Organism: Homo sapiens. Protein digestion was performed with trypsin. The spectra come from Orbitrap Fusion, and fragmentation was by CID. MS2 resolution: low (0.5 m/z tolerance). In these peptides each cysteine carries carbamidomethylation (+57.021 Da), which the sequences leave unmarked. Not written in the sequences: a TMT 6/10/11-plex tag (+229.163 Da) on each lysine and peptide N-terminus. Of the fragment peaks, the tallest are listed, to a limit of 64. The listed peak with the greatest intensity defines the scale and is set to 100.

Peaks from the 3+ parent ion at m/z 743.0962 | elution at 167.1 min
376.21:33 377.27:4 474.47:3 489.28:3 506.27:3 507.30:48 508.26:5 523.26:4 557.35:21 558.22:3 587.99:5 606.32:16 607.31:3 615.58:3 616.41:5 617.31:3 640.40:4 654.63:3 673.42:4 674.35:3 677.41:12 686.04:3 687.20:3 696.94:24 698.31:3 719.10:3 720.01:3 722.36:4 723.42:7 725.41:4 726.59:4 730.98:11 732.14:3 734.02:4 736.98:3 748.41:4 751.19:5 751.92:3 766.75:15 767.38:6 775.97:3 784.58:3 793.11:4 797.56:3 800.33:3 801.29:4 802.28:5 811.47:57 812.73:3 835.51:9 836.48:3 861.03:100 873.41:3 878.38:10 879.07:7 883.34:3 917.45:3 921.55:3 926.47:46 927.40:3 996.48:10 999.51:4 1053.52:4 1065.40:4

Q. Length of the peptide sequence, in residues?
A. 18 residues.

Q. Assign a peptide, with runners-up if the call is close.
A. TLIPGDGIGPEISAAVMK (confidence 0.99)

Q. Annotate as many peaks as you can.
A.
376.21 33 y_1
377.27 4 y_1+i
474.47 3 ?
489.28 3 y_2-H2O
506.27 3 ?
507.30 48 y_2
508.26 5 y_2+i
523.26 4 ?
557.35 21 b_3
558.22 3 b_3+i
587.99 5 ?
606.32 16 y_3
607.31 3 ?
615.58 3 ?
616.41 5 y_10(2+)
617.31 3 ?
640.40 4 ?
654.63 3 ?
673.42 4 ?
674.35 3 ?
677.41 12 y_4
686.04 3 ?
687.20 3 ?
696.94 24 b_12(2+)
698.31 3 ?
719.10 3 ?
720.01 3 ?
722.36 4 ?
723.42 7 ?
725.41 4 ?
726.59 4 ?
730.98 11 ?
732.14 3 ?
734.02 4 ?
736.98 3 ?
748.41 4 y_5
751.19 5 ?
751.92 3 ?
766.75 15 b_14-H2O(2+)
767.38 6 ?
775.97 3 ?
784.58 3 ?
793.11 4 ?
797.56 3 ?
800.33 3 ?
801.29 4 ?
802.28 5 ?
811.47 57 b_15(2+)
812.73 3 ?
835.51 9 y_6
836.48 3 y_6+i
861.03 100 b_16(2+)
873.41 3 ?
878.38 10 ?
879.07 7 ?
883.34 3 ?
917.45 3 ?
921.55 3 ?
926.47 46 b_17(2+)
927.40 3 ?
996.48 10 b_8
999.51 4 ?
1053.52 4 b_9
1065.40 4 ?

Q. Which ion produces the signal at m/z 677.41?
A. The signal at m/z 677.41 corresponds to y_4, namely the last 4 residues (AVMK), charge 1+.